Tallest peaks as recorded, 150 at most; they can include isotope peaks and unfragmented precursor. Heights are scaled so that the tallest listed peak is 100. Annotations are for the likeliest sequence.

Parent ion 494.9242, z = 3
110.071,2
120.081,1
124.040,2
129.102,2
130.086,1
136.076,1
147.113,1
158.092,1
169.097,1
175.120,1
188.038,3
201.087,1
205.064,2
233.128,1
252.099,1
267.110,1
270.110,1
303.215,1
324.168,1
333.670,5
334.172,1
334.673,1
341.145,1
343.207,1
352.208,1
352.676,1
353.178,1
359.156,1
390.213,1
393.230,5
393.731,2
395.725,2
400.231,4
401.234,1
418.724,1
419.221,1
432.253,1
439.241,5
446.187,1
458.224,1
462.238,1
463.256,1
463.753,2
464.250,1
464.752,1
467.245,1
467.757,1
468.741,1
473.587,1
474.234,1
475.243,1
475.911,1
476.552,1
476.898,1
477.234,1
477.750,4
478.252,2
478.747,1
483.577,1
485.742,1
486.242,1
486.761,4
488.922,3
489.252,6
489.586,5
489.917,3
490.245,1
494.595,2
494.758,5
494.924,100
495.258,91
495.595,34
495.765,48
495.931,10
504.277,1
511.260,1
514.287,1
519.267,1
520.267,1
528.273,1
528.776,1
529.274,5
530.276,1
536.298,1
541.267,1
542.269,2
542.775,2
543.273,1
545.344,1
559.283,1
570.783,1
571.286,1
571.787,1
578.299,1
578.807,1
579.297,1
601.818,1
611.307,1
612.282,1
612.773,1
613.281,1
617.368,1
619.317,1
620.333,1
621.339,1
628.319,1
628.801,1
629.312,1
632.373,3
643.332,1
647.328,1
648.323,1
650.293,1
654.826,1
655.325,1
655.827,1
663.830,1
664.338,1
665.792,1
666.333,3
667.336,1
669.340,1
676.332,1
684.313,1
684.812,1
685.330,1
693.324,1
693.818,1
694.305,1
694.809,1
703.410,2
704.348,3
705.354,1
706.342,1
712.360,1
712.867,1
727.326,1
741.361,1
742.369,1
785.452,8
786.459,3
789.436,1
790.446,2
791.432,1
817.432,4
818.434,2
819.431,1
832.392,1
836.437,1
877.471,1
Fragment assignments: y1 (175.120), y3 (343.207), y4 (400.231), y5 (529.274), y6 (666.333), y6^2+ (333.670), y7^2+ (390.213), y8 (836.437), y8^2+ (418.724), y10^2+ (511.260), y12^2+ (628.319), y13^2+ (663.830), b4 (462.238), b5 (519.267), b6 (647.328), b6^2+ (324.168), b7 (704.348), b7^2+ (352.676), b8 (817.432), b9^2+ (477.750), b10^2+ (542.269), b11^2+ (570.783), b12^2+ (619.317), b13^2+ (654.826), y1-NH3 (158.092), y6-H2O (648.323), y9-NH3^2+ (474.234), b6-H2O (629.312), b9-H2O^2+ (468.741), a8 (789.436), precursor-H2O^3+ (488.922), precursor-NH3^3+ (489.252), precursor^3+ (494.924), int(PA) (169.097), int(HE) (267.110), H immonium (110.071), F immonium (120.081), y6^2+ M+1 (334.172), y6^2+ M+2 (334.673), b7^2+ M+1 (353.178), y4 M+1 (401.234), b9^2+ M+1 (478.252), precursor-NH3^3+ M+1 (489.586), precursor-NH3^3+ M+2 (489.917), precursor^3+ M+1 (495.258), precursor^3+ M+2 (495.595), precursor^3+ M+3 (495.931), b5 M+1 (520.267), y5 M+1 (530.276), b10^2+ M+1 (542.775), b10^2+ M+2 (543.273), b11^2+ M+1 (571.286), b11^2+ M+2 (571.787), b13^2+ M+1 (655.325), b13^2+ M+2 (655.827), y6 M+1 (667.336), b7 M+1 (705.354), b8 M+1 (818.434), b8 M+2 (819.431)
Assignment: RAFSGQGLHEGPAR, 99%
Theoretical neutral mass: 1481.7488 Da
Precursor error: +1.4 ppm
Matched intensity: 70%
Order not fixed by the main ion series: F3-S4

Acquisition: Sample details: run type: standard. Note that fragmentation was by HCD. No biological sample was used; the peptides were synthesised.